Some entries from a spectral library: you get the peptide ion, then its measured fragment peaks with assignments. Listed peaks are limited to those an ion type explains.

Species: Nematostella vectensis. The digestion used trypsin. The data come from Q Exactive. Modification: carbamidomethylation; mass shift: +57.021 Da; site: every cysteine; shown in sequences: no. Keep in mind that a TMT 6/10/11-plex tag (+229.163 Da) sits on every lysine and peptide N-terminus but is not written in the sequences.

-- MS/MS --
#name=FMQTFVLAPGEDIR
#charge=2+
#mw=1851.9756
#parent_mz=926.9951
112.087 | 3 R-17 immonium
120.081 | 5 F immonium
158.092 | 5 y(1)-17
175.118 | 30 y(1)
230.169 | 44 cleaved tag
271.175 | 5 y(2)-17
284.123 | 3 int. PGE
288.202 | 100 y(2)
349.242 | 11 a(1)
377.237 | 24 b(1)
399.150 | 9 int. PGED
403.229 | 4 y(3)
480.283 | 4 a(2)
508.277 | 12 b(2)
608.341 | 4 a(3)
636.336 | 11 b(3)
669.318 | 4 y(6)-17
686.344 | 9 y(6)
737.383 | 10 b(4)
757.381 | 5 y(7)
856.456 | 3 a(5)
866.440 | 3 b(5)-18
870.465 | 4 y(8)
884.451 | 13 b(5)
969.533 | 3 y(9)
983.519 | 13 b(6)
1096.604 | 8 b(7)
1167.640 | 4 b(8)
1217.649 | 3 y(11)
Estimated confidence: confident

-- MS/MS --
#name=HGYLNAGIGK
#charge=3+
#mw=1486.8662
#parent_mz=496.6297
110.071 | 24 H immonium
136.075 | 29 Y immonium
186.087 | 8 int. NA
230.169 | 36 cleaved tag
367.228 | 10 b(1)
376.274 | 15 y(1)
424.249 | 18 b(2)
433.295 | 100 y(2)
546.379 | 13 y(3)
559.316 | 43 a(3)
587.311 | 62 b(3)
603.400 | 26 y(4)
672.400 | 13 a(4)
674.438 | 8 y(5)
700.395 | 30 b(4)
786.443 | 7 a(5)
814.438 | 41 b(5)
885.475 | 14 b(6)
925.471 | 8 b(7)-17
942.495 | 8 b(7)
Estimated confidence: confident

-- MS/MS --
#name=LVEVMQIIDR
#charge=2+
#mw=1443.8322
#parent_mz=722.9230
101.071 | 31 Q immonium
104.053 | 14 M immonium
158.092 | 11 y(1)-17
175.118 | 100 y(1)
201.123 | 16 int. VE-28
229.117 | 13 int. VE
230.169 | 77 cleaved tag
315.258 | 20 a(1)
343.253 | 38 b(1)
442.321 | 14 b(2)
571.363 | 28 b(3)
670.431 | 32 b(4)
801.471 | 20 b(5)
857.453 | 33 y(7)-17
874.477 | 16 y(7)
929.529 | 34 b(6)
1003.519 | 14 y(8)
1042.613 | 11 b(7)
1102.589 | 31 y(9)
1270.724 | 13 b(9)
Estimated confidence: confident